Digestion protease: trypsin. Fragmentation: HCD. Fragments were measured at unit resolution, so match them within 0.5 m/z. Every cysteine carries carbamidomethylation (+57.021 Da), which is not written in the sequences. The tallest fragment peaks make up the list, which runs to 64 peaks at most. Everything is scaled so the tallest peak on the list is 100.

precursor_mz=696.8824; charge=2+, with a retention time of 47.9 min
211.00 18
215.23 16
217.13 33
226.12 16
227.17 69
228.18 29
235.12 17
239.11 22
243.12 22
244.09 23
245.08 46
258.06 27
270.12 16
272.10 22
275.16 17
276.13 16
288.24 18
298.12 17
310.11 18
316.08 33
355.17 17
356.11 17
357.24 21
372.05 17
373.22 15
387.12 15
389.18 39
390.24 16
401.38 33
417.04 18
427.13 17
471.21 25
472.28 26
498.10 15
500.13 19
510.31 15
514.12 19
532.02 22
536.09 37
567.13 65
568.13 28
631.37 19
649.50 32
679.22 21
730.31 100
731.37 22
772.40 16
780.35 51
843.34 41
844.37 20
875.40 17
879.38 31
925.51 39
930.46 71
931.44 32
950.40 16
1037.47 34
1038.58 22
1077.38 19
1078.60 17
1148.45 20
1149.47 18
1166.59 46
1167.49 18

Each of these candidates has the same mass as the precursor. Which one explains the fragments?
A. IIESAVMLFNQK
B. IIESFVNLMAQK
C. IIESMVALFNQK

A, that is, IIESAVMLFNQK.

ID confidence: 0.99
Ions assigned: 227.17 [b2], 258.06 [y2-NH3], 275.16 [y2], 389.18 [y3], 514.12 [b5], 536.09 [y4], 631.37 [y5-H2O or y11-H2O^2], 649.50 [y5], 780.35 [y6], 879.38 [y7], 950.40 [y8], 1037.47 [y9], 1038.58 [y9+i], 1166.59 [y10], 1167.49 [y10+i]